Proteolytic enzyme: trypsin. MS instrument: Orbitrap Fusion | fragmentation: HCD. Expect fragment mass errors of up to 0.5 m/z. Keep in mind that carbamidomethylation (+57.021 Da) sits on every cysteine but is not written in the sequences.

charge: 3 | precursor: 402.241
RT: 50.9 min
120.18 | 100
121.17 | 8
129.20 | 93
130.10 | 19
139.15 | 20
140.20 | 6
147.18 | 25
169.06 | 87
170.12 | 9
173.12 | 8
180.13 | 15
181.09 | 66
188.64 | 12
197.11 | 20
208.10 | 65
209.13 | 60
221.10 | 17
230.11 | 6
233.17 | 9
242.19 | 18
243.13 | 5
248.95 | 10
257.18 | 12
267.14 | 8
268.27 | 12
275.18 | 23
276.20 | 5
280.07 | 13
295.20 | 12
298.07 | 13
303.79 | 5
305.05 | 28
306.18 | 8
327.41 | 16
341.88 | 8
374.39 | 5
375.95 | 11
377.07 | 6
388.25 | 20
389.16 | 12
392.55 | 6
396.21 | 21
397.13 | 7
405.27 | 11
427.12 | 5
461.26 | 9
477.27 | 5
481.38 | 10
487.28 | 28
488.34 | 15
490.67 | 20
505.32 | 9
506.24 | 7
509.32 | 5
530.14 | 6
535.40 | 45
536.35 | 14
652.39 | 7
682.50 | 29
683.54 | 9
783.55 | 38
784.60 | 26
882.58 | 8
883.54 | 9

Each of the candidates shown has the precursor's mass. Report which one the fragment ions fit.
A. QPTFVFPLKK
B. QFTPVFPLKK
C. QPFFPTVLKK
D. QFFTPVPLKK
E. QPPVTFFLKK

The answer is E, QPPVTFFLKK. Matched b and y ions: 7 for A, 7 for B, 7 for C, 6 for D and 12 for E.

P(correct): 99%
Assignments: 120.18 is immonium F; 129.20 is y1-H2O; 147.18 is y1; 208.10 is b2-H2O; 268.27 is y4++; 275.18 is y2; 295.20 is a3 or y7+++; 341.88 is y5++; 388.25 is y3; 392.55 is y6++; 405.27 is b4-NH3; 490.67 is y8++; 505.32 is b5-H2O; 535.40 is y4; 536.35 is y4 iso1; 652.39 is b6-H2O; 682.50 is y5; 683.54 is y5 iso1; 783.55 is y6; 882.58 is y7